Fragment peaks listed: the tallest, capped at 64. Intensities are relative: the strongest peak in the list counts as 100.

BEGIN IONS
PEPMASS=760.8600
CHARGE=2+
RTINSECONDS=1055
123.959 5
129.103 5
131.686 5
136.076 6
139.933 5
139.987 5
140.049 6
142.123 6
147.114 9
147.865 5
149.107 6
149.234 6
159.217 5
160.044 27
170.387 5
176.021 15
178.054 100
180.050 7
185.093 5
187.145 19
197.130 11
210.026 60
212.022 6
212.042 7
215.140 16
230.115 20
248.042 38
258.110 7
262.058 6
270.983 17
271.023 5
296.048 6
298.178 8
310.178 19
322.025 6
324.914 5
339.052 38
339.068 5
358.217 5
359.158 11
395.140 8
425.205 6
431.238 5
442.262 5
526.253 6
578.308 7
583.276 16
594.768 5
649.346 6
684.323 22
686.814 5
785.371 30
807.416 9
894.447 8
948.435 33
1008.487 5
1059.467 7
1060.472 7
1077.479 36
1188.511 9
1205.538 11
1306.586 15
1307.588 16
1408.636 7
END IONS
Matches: {"ITTQEYTTGTDYK": "99%"}
PTMs: none
Theoretical neutral mass: 1519.7042 Da
Intensity explained: 38%
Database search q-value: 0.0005
Protein match: PemK-like protein (KsCSTR_25750, Q1Q727)
Location: 43-55
Precursor neutral mass: 1519.705 Da
Stretches of unproven order: I1-T2
Ion assignments: 129.103 = y1-18, 136.076 = imm. Y, 147.114 = y1, 187.145 = a2, 197.130 = b2-18, 215.140 = b2, 298.178 = b3-18, 310.178 = y2, 359.158 = int TQE, 425.205 = y3, 526.253 = y4, 583.276 = y5, 684.323 = y6, 785.371 = y7, 948.435 = y8, 1059.467 = y9-18, 1060.472 = y9-18 M+1, 1077.479 = y9, 1188.511 = y10-17, 1205.538 = y10, 1306.586 = y11, 1307.588 = y11 M+1

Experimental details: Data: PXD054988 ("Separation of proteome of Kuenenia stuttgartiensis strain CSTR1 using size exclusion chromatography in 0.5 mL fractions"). The sample analysed here came from Candidatus Kuenenia stuttgartensis. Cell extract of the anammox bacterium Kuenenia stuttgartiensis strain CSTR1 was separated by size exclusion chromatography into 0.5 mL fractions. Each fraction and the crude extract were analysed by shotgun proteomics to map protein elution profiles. Protein cleavage by trypsin. These are HCD spectra acquired on Orbitrap Fusion.